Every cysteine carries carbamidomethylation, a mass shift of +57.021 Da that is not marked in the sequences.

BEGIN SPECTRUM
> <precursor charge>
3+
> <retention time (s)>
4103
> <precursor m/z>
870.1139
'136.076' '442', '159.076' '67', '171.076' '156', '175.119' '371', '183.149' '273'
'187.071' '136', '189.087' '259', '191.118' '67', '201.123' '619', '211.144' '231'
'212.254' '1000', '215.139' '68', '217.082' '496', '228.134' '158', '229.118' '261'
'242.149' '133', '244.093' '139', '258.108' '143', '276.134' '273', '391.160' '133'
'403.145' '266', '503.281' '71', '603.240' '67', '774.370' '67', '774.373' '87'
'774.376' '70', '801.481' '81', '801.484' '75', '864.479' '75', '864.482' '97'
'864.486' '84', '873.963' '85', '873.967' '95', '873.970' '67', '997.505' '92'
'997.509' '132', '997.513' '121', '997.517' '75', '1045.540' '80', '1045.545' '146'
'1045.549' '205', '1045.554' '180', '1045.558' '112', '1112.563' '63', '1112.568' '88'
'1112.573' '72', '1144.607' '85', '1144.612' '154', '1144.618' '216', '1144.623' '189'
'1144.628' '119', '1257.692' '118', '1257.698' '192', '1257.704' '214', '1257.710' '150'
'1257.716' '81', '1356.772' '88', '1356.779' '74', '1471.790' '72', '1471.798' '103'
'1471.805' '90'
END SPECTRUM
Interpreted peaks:
189.087,a2
217.082,b2
242.149,internal LGA
258.108,internal ADA
276.134,internal GAF
391.160,internal FQD
403.145,b4
503.281,y5
603.240,b6-H2O
801.484,y8
873.967,y16²⁺
1045.554,y10
1144.623,y11
1257.704,y12
1356.772,y13
1471.798,y14
Putative peptide: TDADAFLGAFQDVLVEN[Deamidated]VAKGEAVK 85%
Mods: deamidation on N17
Calculated mass: 2607.3068 Da
Mass error: +5.0 ppm
Matched intensity: 28%
Bonds covered: 10 of 24
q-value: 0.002
Precursor neutral mass: 2607.320 Da

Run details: The sample was digested using trypsin. Instrument | Q Exactive HF.